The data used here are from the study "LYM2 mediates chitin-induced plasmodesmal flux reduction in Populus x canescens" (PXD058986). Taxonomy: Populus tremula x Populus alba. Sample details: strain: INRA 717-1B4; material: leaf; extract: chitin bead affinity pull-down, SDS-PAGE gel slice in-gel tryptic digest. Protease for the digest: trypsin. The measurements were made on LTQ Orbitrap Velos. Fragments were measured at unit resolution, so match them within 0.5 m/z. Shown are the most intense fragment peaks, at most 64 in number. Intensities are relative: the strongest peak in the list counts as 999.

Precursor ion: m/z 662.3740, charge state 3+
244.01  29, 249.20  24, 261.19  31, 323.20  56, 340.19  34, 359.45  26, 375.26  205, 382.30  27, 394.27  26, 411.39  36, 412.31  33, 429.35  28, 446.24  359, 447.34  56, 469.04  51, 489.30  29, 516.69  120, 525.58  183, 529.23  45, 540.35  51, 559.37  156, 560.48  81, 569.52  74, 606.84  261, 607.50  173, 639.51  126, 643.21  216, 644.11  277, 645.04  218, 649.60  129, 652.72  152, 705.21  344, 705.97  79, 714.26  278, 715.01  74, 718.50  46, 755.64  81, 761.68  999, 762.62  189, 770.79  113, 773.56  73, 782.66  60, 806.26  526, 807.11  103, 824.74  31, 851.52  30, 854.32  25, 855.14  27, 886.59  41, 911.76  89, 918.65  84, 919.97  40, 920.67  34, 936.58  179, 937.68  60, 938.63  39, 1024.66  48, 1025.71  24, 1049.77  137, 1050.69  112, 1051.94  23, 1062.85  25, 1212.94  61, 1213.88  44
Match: LPGNLGSTPVLYLTLANNK
ID confidence: high
Alternatives: n/a
Formula: C90H149N23O27; Precursor error: +0.4 ppm; Matched intensity: 57%; Backbone bonds with an ion: 8 of 18; Observed mass: 1984.100 Da; Termini: one end was not made by the enzyme
Peak labels: 761.68 [b15-H2O++], 806.26 [b16++], 446.24 [y4+], 705.21 [b14-H2O++], 714.26 [b14++], 606.84 [b12++], 375.26 [y3+], 525.58 [y9++ or b11++], 936.58 [y8+ or b10+], 559.37 [y5+], 1049.77 [y9+ or b11+], 639.51 [b7+], 770.79 [b15++], 918.65 [y8-H2O+ or b10-H2O+], 773.56 [y7+], 447.34 [y4+ 13C], 919.97 [b18++], 261.19 [y2+], 429.35 [y4-NH3+], 382.30 [b4+]